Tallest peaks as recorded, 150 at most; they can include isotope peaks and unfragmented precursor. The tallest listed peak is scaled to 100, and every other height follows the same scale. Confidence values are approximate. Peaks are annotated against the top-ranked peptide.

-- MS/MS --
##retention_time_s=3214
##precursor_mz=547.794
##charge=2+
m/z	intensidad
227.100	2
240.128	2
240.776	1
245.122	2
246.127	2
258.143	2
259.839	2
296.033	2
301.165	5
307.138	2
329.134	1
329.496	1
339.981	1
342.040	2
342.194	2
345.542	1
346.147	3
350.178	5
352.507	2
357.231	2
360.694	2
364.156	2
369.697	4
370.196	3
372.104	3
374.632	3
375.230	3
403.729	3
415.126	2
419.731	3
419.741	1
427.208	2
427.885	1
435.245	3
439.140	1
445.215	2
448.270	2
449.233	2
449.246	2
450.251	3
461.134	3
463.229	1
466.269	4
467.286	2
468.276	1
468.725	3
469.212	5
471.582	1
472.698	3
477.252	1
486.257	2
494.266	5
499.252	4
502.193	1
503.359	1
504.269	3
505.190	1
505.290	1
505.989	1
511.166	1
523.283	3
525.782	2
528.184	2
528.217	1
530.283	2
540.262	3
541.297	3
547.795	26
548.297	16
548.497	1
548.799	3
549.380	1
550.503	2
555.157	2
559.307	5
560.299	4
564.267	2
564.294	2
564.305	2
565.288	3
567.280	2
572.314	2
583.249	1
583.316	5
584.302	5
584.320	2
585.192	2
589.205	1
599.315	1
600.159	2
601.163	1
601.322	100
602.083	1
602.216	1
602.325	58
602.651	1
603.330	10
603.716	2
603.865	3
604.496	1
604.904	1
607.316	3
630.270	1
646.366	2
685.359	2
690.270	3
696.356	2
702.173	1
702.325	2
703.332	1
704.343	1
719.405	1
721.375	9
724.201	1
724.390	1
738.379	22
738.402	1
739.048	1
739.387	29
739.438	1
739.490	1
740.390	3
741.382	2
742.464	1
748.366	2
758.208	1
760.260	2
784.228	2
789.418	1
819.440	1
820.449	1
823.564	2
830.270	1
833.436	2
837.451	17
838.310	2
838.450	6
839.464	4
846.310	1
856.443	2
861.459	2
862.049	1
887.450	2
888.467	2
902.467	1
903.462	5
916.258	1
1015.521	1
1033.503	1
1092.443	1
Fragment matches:
375.230,y3 +LSR
504.269,y4 +E
601.322,y5 +P
301.165,y5^2
738.379,y6 +H
369.697,y6^2
837.451,y7 +V
258.143,b3 +SGI
494.266,b5 +VH
833.436,b8 +PEL
245.122,y2-NH3
357.231,y3-H2O
486.257,y4-H2O
583.316,y5-H2O
584.302,y5-NH3
360.694,y6-H2O^2
819.440,y7-H2O
240.128,b3-H2O
902.467,b9-H2O
466.269,a5
547.795,p^2
227.100,int PE
346.147,int HPE-H2O
364.156,int HPE
370.196,y6^2 13C
548.297,p^2 13C
548.799,p^2 13C2
584.320,y5-H2O 13C
602.325,y5 13C
603.330,y5 13C2
838.450,y7 13C
Shortlist:
1) SGIVHPELSR 50%
2) SGLVHPELSR 50%
The sequence fits with Ile and with Leu.
Observed mass: 1093.573 Da

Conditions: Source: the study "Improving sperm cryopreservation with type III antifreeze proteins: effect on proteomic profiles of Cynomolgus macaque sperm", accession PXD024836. The sample: organism: Macaca fascicularis; material: sperm. Cleaved with trypsin. Data were collected on timsTOF Pro.